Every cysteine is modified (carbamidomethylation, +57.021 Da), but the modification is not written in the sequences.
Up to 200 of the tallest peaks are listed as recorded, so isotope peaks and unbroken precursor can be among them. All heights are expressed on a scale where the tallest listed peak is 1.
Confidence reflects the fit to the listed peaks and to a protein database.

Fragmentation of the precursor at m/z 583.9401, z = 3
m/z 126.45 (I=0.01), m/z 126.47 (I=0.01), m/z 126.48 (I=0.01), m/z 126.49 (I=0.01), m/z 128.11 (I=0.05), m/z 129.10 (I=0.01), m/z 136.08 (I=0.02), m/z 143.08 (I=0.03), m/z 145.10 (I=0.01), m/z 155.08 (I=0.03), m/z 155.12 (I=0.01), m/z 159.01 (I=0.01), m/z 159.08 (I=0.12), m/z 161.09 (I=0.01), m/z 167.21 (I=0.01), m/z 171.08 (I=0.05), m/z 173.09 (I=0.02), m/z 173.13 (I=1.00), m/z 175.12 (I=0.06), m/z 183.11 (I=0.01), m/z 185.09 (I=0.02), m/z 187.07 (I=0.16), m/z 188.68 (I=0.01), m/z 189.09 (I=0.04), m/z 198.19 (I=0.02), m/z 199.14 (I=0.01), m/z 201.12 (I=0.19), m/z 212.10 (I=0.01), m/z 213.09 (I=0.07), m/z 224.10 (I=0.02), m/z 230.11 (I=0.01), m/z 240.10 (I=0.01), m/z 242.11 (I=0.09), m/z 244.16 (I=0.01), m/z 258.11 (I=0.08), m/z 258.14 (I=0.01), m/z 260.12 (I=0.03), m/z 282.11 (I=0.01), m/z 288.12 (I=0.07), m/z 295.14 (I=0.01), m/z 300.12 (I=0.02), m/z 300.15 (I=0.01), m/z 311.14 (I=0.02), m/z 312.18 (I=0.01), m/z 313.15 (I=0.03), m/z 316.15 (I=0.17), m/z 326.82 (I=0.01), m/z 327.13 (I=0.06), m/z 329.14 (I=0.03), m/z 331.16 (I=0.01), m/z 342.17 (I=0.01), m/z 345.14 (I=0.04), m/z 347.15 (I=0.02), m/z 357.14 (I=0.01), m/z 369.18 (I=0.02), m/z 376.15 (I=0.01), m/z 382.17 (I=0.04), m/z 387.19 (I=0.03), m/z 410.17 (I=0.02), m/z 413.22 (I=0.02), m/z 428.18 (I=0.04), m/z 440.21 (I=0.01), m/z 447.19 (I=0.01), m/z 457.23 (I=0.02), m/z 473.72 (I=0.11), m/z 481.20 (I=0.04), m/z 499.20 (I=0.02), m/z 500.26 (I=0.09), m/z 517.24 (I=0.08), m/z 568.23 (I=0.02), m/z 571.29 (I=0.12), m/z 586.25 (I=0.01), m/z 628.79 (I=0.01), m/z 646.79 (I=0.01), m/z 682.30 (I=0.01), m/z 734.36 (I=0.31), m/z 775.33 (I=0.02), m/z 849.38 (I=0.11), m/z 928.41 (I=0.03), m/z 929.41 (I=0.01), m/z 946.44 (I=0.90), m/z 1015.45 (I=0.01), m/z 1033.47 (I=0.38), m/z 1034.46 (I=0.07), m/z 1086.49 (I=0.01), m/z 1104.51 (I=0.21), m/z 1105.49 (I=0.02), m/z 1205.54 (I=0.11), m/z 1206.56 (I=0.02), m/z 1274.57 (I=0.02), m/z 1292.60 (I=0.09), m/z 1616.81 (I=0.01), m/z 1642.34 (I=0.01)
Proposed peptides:
* SIDAASTASPDYASTHR	secure
Modifications: none | Monoisotopic mass: 1748.7966 Da | Cleavages seen: 15 of 16 | Protein match: PH domain-containing protein (SMACR_04267, A0A8S8ZYF2) | Protein's organism: Sordaria macrospora | Observed mass: 1748.798 Da | Order not fixed by the main ion series: S1-I2
Marked peaks:
m/z 175.12: y1+
m/z 312.18: y2+
m/z 413.22: y3+
m/z 500.26: y4+
m/z 571.29: y5+
m/z 734.36: y6+
m/z 849.38: y7+
m/z 946.44: y8+
m/z 473.72: y8++
m/z 1033.47: y9+
m/z 517.24: y9++
m/z 1104.51: y10+
m/z 1205.54: y11+
m/z 1292.60: y12+
m/z 646.79: y12++
m/z 201.12: b2+
m/z 316.15: b3+
m/z 387.19: b4+
m/z 1015.45: y9-H2O+
m/z 1086.49: y10-H2O+
m/z 1274.57: y12-H2O+
m/z 369.18: b4-H2O+
m/z 440.21: b5-H2O+
m/z 173.13: a2+
m/z 143.08: AA internal
m/z 145.10: TA-CO internal
m/z 155.08: TA-H2O internal
m/z 159.08: AS internal
m/z 161.09: ST-CO internal
m/z 171.08: ST-H2O internal
m/z 173.09: TA internal
m/z 185.09: SP internal
m/z 187.07: DA internal
m/z 189.09: ST internal
m/z 212.10: AAS-H2O internal
m/z 213.09: PD internal
m/z 230.11: AAS internal
m/z 242.11: AST-H2O internal
m/z 258.11: DAA internal
m/z 260.12: AST internal
m/z 282.11: SPD-H2O internal
m/z 300.12: SPD internal
m/z 300.15: IDA internal
m/z 331.16: AAST internal
m/z 345.14: DAAS internal
m/z 347.15: STAS internal
m/z 376.15: PDY internal
m/z 447.19: PDYA internal
m/z 136.08: imm Y

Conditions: The sample material stems from Sordaria macrospora. The sample: strain: R19027 (wild type); genotype: wild type; genome: PRJNA391581; material: mycelium; time: 7 days; medium: BMM liquid medium; method: trypsin digestion, pH 8. Peptides were generated by digestion with trypsin.